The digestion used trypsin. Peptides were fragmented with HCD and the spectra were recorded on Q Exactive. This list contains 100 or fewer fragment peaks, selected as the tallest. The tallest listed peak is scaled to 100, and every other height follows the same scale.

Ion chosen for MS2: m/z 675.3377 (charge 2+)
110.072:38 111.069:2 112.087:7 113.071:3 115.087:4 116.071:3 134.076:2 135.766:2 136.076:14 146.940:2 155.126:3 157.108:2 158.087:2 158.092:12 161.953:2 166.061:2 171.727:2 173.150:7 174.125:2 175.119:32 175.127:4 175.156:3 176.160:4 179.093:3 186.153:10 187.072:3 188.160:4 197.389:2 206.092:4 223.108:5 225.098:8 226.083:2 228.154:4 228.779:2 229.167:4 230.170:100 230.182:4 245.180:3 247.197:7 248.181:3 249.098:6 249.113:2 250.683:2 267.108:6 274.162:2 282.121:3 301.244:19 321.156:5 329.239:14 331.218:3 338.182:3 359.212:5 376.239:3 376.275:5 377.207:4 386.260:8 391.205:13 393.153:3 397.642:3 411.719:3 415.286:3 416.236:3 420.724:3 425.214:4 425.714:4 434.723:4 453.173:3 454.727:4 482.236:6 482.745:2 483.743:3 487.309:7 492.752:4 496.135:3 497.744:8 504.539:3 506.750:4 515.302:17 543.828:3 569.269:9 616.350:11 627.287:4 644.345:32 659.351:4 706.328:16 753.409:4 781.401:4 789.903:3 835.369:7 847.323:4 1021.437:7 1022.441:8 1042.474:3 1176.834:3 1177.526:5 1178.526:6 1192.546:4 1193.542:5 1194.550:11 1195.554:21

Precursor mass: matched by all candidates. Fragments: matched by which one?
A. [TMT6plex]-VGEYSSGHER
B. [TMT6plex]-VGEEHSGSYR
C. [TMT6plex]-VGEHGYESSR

Choice B, [TMT6plex]-VGEEHSGSYR. Tally of matched b and y ions: 6 for A, 16 for B and 6 for C.

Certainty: very strong
Assignments:
cleaved tag	230.170
imm H	110.072
b4	644.345
y1	175.119
a1	301.244
b3	515.302
y6	706.328
b1	329.239
imm Y	136.076
b5²⁺	391.205
y1-NH3	158.092
a4	616.350
y5	569.269
b2	386.260
y9 M+1	1022.441
int. HS	225.098
b8-H2O²⁺	497.744
y9	1021.437
imm R-NH3	112.087
y7	835.369
a3	487.309
int. EH-H2O	249.098
y4	482.236
int. EH	267.108
y2-NH3	321.156
a5	753.409
b6-H2O²⁺	425.714
y3	425.214
b5	781.401
b8²⁺	506.750
b6²⁺	434.723
y2	338.182
int. HSG	282.121
int. GEEH	453.173
int. GE	187.072
y1-H2O	157.108